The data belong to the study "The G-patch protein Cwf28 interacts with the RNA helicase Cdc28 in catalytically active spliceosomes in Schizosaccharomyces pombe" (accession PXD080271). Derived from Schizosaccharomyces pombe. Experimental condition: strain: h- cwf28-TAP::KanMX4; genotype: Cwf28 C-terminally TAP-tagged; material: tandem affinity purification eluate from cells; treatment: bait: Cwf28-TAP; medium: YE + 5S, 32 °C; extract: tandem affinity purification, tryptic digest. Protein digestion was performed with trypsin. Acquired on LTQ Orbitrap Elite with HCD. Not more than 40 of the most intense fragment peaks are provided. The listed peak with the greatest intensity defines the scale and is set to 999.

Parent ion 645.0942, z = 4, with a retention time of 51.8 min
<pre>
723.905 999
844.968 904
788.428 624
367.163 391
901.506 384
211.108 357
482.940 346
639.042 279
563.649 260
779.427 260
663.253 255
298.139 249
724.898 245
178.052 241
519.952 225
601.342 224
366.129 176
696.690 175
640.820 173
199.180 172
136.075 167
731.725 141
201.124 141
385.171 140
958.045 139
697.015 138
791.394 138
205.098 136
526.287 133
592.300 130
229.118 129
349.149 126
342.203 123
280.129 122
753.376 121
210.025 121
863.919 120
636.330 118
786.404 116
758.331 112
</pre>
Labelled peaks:
mz,ion
723.905,y13(2+)
482.940,y13(3+)
788.428,y14(2+) +E
844.968,y15(2+) +I
563.649,y15(3+)
901.506,y16(2+) +L
601.342,y16(3+)
958.045,y17(2+) +L
639.042,y17(3+)
211.108,b2 +LN[Ammonia-loss]
298.139,b3 +S
385.171,b4 +S
663.253,b6 +YD
779.427,y14-18(2+)
280.129,b3-18
367.163,b4-18
758.331,b7-18
201.124,internal DL-28
229.118,internal DL
342.203,internal DLL
366.129,internal SYD
136.075,imm(Y)
Rank 1: LN[Ammonia-loss]SSYDLLIEPQSHETPGKPLKK
Reliability: 40%